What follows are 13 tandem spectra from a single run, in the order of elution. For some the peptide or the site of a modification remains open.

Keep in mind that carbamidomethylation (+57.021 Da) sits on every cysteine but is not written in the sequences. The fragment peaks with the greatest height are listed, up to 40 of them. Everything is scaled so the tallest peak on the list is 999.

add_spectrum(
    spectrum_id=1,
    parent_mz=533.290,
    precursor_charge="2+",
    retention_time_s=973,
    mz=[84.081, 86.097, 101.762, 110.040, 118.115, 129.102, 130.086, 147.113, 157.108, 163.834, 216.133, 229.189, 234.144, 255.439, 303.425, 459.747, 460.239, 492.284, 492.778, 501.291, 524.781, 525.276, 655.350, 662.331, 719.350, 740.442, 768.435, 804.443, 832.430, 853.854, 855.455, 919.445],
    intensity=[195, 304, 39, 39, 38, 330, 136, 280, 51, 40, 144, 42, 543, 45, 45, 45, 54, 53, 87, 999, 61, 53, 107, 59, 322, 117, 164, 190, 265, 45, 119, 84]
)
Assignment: RLM[Oxidation]SSAGISK - fairly confident
Bonds covered: 4 of 9
From protein: Manganese (Mn) catalase (BATR1942_04810, A0ABM5LVJ7)
Ions assigned:
84.081  immonium K-NH3
86.097  immonium L/I
129.102  y1-H2O
130.086  y1-NH3
147.113  y1
216.133  y2-H2O
234.144  y2
460.239  b9 2+
501.291  precursor-CH4SO 2+
524.781  precursor-NH3 2+
655.350  b7-CH4SO
662.331  b6
719.350  b7
768.435  b8-CH4SO
804.443  a8
832.430  b8

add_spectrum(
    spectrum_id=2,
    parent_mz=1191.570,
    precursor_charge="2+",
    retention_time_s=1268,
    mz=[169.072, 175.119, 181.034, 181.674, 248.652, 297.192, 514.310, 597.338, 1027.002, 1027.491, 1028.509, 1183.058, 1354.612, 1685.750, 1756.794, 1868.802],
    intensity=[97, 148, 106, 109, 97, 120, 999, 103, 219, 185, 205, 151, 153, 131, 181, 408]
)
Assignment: AEEPAKATGAGQQDQAEADPNKR - tentative
Ions assigned:
175.119  y1
297.192  int. PAK
514.310  y4
1027.002  y20 2+
1028.509  y9
1183.058  precursor-NH3 2+
1354.612  b14
1756.794  y17
1868.802  b19

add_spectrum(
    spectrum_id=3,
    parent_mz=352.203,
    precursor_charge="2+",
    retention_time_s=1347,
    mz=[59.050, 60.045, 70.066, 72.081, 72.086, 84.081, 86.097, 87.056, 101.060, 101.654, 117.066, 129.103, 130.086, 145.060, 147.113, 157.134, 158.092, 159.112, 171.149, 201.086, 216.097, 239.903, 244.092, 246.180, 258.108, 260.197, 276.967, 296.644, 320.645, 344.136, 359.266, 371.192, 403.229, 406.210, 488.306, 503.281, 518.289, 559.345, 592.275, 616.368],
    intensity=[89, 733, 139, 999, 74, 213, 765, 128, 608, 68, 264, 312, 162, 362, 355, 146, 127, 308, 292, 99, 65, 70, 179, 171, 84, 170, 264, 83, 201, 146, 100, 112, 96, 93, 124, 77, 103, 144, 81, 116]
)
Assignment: SGAELVK - confident
Bonds covered: 6 of 6
From protein: Stage V sporulation germinant protein (BATR1942_09975, A0ABM5LYZ0)
Ions assigned:
60.045  a1
72.081  immonium V
84.081  immonium K-NH3
86.097  immonium L/I
117.066  a2
129.103  y1-H2O
130.086  y1-NH3
145.060  b2
147.113  y1
201.086  int. AE
216.097  b3
246.180  y2
258.108  int. GAE
359.266  y3
371.192  int. GAEL
488.306  y4
559.345  y5
616.368  y6

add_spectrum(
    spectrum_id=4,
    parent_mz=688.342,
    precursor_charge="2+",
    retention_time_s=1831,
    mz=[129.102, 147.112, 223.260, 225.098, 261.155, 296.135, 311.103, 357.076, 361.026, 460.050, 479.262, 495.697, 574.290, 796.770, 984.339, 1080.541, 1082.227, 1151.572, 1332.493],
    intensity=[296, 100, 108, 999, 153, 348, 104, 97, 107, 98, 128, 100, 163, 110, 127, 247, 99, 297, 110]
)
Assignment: SHAYTSHLFANK - fairly confident
Bonds covered: 5 of 11
From protein: Large ribosomal subunit protein bL35 (rpmI, A0ABN3ZBM0)
Ions assigned:
129.102  y1-H2O
147.112  y1
225.098  b2
261.155  y2
296.135  b3
479.262  y4
1080.541  y9
1151.572  y10

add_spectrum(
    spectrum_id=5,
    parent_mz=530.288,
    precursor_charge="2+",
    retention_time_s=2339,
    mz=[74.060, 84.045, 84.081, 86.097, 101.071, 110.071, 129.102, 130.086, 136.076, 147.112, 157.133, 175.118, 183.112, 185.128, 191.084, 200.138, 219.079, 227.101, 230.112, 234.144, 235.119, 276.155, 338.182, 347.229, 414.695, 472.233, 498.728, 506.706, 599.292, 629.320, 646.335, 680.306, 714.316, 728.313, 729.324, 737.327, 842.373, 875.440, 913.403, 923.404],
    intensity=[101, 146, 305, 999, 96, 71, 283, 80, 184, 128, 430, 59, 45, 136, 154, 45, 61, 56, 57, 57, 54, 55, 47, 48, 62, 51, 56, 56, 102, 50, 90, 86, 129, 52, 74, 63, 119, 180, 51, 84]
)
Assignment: AITQQLEEK - confident
Bonds covered: 4 of 8
From protein: Isoleucine--tRNA ligase (ileS, A0ABM5LW45)
Ions assigned:
74.060  immonium T
84.045  immonium E-H2O
84.081  immonium K-NH3
86.097  immonium L/I
101.071  immonium Q
129.102  y1-H2O
130.086  y1-NH3
147.112  y1
157.133  a2
185.128  b2
230.112  int. TQ
276.155  y2
629.320  y5-NH3
646.335  y5
875.440  y7

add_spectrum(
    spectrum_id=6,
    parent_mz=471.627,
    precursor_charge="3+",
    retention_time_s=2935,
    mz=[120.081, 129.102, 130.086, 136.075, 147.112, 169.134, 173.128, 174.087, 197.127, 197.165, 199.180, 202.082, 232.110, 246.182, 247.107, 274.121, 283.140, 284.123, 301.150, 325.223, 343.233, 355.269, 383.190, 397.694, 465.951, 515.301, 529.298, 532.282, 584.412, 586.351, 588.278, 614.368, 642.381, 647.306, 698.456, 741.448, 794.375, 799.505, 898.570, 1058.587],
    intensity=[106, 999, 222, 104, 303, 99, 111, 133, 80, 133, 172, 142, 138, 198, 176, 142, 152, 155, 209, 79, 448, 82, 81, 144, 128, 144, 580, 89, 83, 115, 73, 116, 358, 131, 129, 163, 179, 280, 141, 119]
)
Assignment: KLICVTNLKPVK - confident
Bonds covered: 9 of 11
From protein: Methionine--tRNA ligase (metG, A0ABM5M3D2)
Ions assigned:
129.102  y1-H2O
130.086  y1-NH3
147.112  y1
169.134  b3-H2O 2+
246.182  y2
325.223  y3-H2O
343.233  y3
355.269  b3
465.951  precursor-NH3 3+
515.301  b4
584.412  y5
586.351  y10 2+
614.368  b5
698.456  y6
799.505  y7
898.570  y8
Further peaks fit a co-eluting peptide: NSVLPADVK [z=2] - b2 202.082, b3 301.150, y5 529.298, y6 642.381, y7 741.448

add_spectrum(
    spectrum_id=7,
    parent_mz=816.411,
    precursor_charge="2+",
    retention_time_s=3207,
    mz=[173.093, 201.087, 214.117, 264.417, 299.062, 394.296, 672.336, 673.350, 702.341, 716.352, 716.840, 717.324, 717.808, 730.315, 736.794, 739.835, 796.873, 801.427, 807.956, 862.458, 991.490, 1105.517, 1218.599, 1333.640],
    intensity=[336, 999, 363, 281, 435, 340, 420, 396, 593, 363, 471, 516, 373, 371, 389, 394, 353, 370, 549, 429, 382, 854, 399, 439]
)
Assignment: AEVNLNEIDEKTEK - fairly confident
Bonds covered: 5 of 13
From protein: ABC transporter ATP-binding protein (BATR1942_20975, A0ABN3ZHP2)
Ions assigned:
173.093  a2
201.087  b2
862.458  y7
991.490  y8
1105.517  y9
1218.599  y10

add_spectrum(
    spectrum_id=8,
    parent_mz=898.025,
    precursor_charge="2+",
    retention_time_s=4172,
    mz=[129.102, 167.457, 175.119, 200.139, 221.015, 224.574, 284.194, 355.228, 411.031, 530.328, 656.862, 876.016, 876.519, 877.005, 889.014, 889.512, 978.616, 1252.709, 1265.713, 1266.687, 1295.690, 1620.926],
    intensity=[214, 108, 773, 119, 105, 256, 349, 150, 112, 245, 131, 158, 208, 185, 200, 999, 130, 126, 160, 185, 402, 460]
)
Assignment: GILAKPLREGTEIIER - fairly confident
Bonds covered: 6 of 15
From protein: DNA-directed RNA polymerase subunit beta' (rpoC, A0ABM5M3F4)
Ions assigned:
175.119  y1
200.139  int. AK
284.194  b3
355.228  b4
530.328  y4
656.862  y11 2+
889.014  precursor-H2O 2+
889.512  precursor-NH3 2+
978.616  b9
1265.713  b12
1295.690  y11-NH3
1620.926  b15

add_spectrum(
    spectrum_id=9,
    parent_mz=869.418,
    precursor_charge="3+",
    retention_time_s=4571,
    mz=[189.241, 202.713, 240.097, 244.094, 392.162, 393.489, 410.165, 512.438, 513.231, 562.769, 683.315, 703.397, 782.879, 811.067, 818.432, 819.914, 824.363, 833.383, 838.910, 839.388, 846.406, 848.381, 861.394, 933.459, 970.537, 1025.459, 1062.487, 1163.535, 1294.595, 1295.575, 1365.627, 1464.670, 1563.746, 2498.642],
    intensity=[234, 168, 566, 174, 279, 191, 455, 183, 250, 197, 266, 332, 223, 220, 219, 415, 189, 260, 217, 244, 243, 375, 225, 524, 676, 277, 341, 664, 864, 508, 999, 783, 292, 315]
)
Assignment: QQSTANNGEIVVAMTEDDEATVKR - fairly confident
Bonds covered: 10 of 23
From protein: LexA repressor (lexA, A0ABM5LXG6)
Ions assigned:
240.097  b2-NH3
683.315  y12 2+
703.397  y6
818.432  y7
838.910  y15 2+
933.459  y8
1025.459  b10-H2O
1062.487  y9
1163.535  y10
1294.595  y11
1365.627  y12
1464.670  y13
1563.746  y14

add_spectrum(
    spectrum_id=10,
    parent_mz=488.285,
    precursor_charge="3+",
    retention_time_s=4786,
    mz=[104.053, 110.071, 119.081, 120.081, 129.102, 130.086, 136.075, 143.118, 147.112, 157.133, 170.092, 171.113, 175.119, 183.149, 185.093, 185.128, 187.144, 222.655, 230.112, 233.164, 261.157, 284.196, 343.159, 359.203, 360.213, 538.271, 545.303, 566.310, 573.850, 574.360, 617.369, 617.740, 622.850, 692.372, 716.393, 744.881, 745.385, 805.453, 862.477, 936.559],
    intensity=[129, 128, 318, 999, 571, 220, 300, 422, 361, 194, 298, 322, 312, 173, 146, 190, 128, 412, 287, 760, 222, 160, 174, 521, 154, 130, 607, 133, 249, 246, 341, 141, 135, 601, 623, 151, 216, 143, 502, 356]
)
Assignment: TQSPIFLRPIYK - fairly confident
Bonds covered: 4 of 11
From protein: Mannose-6-phosphate isomerase (BATR1942_15780, A0ABM5M1M9)
Ions assigned:
120.081  immonium F
129.102  y1-H2O
130.086  y1-NH3
136.075  immonium Y
147.112  y1
230.112  b2
573.850  y9 2+
617.369  y10 2+
936.559  y7

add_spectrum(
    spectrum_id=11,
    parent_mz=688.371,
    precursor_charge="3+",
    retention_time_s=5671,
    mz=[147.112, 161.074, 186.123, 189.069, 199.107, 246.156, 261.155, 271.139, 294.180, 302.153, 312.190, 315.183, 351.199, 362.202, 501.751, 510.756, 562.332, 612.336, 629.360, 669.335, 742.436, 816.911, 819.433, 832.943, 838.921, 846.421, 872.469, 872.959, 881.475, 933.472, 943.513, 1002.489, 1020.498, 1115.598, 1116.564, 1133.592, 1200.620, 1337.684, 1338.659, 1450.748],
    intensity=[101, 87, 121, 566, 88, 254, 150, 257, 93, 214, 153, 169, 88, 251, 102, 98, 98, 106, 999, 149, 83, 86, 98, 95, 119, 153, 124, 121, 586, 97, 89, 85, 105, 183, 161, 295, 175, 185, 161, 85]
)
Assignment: MGIPTIIHEQNSLPGITNK - confident
Bonds covered: 12 of 18
From protein: UDP-N-acetylglucosamine--N-acetylmuramyl-(pentapeptide) pyrophosphoryl-undecaprenol N-acetylglucosamine transferase (murG, A0ABM5LW61)
Ions assigned:
147.112  y1
161.074  a2
189.069  b2
199.107  int. PT
261.155  y2
294.180  int. IPT-H2O
302.153  b3
312.190  int. IPT
315.183  y6 2+
362.202  y3
562.332  int. PTIIH
612.336  y6-NH3
629.360  y6
669.335  y12 2+
742.436  y7
832.943  y15 2+
872.469  y16-H2O 2+
872.959  y16-NH3 2+
881.475  y16 2+
943.513  y9
1200.620  y11
1337.684  y12
1450.748  y13

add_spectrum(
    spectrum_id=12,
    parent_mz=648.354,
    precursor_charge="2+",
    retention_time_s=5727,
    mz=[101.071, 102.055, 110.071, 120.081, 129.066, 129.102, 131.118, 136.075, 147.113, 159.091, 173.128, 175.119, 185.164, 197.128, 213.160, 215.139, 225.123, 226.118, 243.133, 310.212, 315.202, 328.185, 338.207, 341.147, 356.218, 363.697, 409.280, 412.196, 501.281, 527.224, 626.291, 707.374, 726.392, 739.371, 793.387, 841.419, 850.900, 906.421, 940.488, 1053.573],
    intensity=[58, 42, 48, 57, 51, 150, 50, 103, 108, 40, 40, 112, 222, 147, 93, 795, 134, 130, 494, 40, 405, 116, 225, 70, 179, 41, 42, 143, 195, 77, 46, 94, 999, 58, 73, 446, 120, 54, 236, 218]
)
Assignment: EILVDPQWPAK - confident
Bonds covered: 7 of 10
From protein: NADH-dependent flavin oxidoreductase (BATR1942_10410, A0ABN3ZAP5)
Ions assigned:
101.071  immonium Q
102.055  a1
129.102  y1-H2O
147.113  y1
159.091  immonium W
185.164  int. LV-CO
213.160  int. LV
215.139  a2
225.123  b2-H2O
226.118  int. PQ
243.133  b2
315.202  y3
328.185  int. LVD
338.207  b3-H2O
341.147  int. DPQ
356.218  b3
363.697  y6 2+
412.196  int. PQW
501.281  y4
527.224  int. DPQW
726.392  y6
841.419  y7
940.488  y8
1053.573  y9

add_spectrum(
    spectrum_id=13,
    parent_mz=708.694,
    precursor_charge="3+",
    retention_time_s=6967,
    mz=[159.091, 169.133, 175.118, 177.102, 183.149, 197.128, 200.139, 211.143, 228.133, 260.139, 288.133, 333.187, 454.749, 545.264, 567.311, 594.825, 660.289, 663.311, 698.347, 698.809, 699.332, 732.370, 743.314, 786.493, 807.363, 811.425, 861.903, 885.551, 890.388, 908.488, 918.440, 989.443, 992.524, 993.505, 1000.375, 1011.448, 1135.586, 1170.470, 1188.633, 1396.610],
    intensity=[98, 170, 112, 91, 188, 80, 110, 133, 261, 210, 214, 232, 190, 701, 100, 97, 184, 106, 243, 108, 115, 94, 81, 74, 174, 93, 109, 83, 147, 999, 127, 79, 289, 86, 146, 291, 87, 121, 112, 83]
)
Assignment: EALDQEGFVNIPIMSYAVK - fairly confident
Bonds covered: 7 of 18
From protein: Delta-aminolevulinic acid dehydratase (BATR1942_11835, A0ABN3ZBG2)
Ions assigned:
454.749  y8 2+
567.311  y5
663.311  int. PIMSYA
698.347  y6
743.314  b7
811.425  y7
890.388  b8
908.488  y8
989.443  b9

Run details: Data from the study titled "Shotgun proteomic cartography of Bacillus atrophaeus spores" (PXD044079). Material from Bacillus atrophaeus ATCC 9372 was analysed. Sample conditions: strain: ATCC 9372; material: spores; extract: SDS-PAGE single band, trypsin digest. Digested with trypsin. Instrument | Q Exactive HF.